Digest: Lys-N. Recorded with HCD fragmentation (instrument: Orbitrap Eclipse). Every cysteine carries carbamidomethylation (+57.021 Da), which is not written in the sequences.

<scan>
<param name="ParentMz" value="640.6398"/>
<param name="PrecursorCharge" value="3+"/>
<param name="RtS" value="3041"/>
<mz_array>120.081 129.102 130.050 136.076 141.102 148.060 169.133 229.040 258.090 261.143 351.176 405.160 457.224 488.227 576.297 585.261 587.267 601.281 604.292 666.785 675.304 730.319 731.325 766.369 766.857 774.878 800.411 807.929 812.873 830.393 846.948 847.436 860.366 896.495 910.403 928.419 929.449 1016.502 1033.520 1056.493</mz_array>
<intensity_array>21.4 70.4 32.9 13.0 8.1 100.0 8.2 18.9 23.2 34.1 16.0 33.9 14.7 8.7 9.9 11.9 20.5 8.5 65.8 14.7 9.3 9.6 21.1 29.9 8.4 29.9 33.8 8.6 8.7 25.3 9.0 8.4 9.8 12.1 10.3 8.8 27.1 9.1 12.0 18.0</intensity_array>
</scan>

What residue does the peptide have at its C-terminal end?
Glutamate [E].

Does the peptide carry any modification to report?
None.

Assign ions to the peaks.
- 148.060: y1 +E
- 261.143: y2 +I
- 457.224: b4
- 604.292: b5 +F
- 351.176: b6²⁺ +P
- 800.411: b7 +V
- 929.449: b8 +E
- 1016.502: b9 +S
- 766.369: b13²⁺
- 830.393: b14²⁺ +Q
- 130.050: y1-H2O
- 601.281: y10-H2O²⁺
- 587.267: b5-NH3
- 576.297: a5
- 258.090: PC internal
- 405.160: PCF internal
- 730.319: PCFPVE internal
- 120.081: Imm-F

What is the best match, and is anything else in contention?
KAPCFPVESKEEEQIE 99%

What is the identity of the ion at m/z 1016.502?
For m/z 1016.502, the assignment is b9: the first 9 residues (KAPCFPVES), charge 1+.

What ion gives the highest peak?
The peak at m/z 148.060 comes from y1, that is, the last residue (E), charge 1+.

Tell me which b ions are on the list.
b4, b5, b6, b7, b8, b9, b13 and b14.

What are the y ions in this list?
y1 and y2.